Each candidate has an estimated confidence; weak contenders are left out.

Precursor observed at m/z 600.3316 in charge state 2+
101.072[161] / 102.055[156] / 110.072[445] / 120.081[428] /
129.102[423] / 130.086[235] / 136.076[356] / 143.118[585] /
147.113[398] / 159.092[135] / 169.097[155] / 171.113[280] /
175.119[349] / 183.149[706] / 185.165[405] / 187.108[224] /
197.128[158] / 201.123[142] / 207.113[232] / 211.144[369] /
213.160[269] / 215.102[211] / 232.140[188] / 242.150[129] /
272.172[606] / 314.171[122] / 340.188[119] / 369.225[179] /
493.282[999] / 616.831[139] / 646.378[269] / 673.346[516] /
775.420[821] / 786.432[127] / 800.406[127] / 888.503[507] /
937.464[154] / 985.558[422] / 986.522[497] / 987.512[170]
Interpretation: VDPLETELGVK
Probability: 0.99
Elemental formula: C53H90N12O19 | Mass error: +3.4 ppm | Share of listed intensity explained: 37% | Backbone bonds with an ion: 5 of 10 | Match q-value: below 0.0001 | From protein: Ubiquitin-protein ligase E3A (UBE3A, Q05086) | Residues: 425-435 | Taxon: Homo sapiens | Measured neutral mass: 1198.649 Da | Order not shown by the fragments: V1-D2, T6-V10
Annotation:
101.072[161] ? / 102.055[156] imm(E) / 110.072[445] ? / 120.081[428] ? /
129.102[423] y1-H2O / 130.086[235] y1-NH3 / 136.076[356] ? / 143.118[585] ? /
147.113[398] y1 / 159.092[135] ? / 169.097[155] ? / 171.113[280] ? /
175.119[349] ? / 183.149[706] ? / 185.165[405] ? / 187.108[224] a2 /
197.128[158] ? / 201.123[142] ? / 207.113[232] ? / 211.144[369] ? /
213.160[269] ? / 215.102[211] b2 / 232.140[188] ? / 242.150[129] ? /
272.172[606] ? / 314.171[122] ? / 340.188[119] internal-PLE / 369.225[179] ? /
493.282[999] y9 2+ / 616.831[139] ? / 646.378[269] y6 / 673.346[516] ? /
775.420[821] y7 / 786.432[127] ? / 800.406[127] ? / 888.503[507] y8 /
937.464[154] ? / 985.558[422] y9 / 986.522[497] ? / 987.512[170] ?

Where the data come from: organism=Homo sapiens. Recorded for this sample: material: brain tissue; clinical group: idiopathic Parkinson's disease. The digest was prepared with trypsin. Spectra were acquired by HCD fragmentation; the instrument was Q Exactive HF.